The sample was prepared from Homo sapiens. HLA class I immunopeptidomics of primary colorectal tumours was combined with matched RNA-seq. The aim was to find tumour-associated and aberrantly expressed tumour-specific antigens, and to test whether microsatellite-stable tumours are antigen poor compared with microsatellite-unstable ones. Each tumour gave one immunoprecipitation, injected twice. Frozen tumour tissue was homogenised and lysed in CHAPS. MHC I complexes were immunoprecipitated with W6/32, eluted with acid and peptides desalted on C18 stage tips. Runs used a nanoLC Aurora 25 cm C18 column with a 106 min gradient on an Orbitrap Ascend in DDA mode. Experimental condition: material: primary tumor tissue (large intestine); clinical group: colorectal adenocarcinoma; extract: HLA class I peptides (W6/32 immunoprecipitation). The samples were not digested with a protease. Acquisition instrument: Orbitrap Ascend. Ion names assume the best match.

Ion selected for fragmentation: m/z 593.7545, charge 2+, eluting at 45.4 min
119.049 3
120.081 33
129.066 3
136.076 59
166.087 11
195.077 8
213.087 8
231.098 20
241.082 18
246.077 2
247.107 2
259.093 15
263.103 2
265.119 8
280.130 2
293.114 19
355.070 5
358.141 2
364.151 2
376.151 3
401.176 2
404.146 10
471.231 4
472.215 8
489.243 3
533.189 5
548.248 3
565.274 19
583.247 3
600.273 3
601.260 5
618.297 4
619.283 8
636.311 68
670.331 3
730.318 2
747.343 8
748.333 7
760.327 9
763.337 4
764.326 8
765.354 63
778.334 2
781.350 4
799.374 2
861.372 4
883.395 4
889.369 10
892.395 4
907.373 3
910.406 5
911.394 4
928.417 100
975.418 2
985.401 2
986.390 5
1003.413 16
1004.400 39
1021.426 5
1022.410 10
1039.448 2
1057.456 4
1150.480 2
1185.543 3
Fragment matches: 166.087 -> y1 | 280.130 -> y2 | 565.274 -> y4 | 636.311 -> y5 | 765.354 -> y6 | 928.417 -> y7 | 1057.456 -> y8 | 259.093 -> b2 | 778.334 -> b6 | 907.373 -> b7 | 1021.426 -> b8 | 263.103 -> y2-NH3 | 548.248 -> y4-NH3 | 618.297 -> y5-H2O | 619.283 -> y5-NH3 | 747.343 -> y6-H2O | 748.333 -> y6-NH3 | 910.406 -> y7-H2O | 911.394 -> y7-NH3 | 1039.448 -> y8-H2O | 241.082 -> b2-H2O | 404.146 -> b3-H2O | 533.189 -> b4-H2O | 760.327 -> b6-H2O | 889.369 -> b7-H2O | 1003.413 -> b8-H2O | 1004.400 -> b8-NH3 | 231.098 -> a2 | 265.119 -> EY-CO internal | 293.114 -> EY internal | 364.151 -> YEA internal | 471.231 -> AREN internal | 120.081 -> immonium F | 136.076 -> immonium Y
Ranked matches:
  EEYEARENF [99%]
Intensity explained: 83%
Bond coverage: 8 of 8
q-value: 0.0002
Neutral mass: 1185.494 Da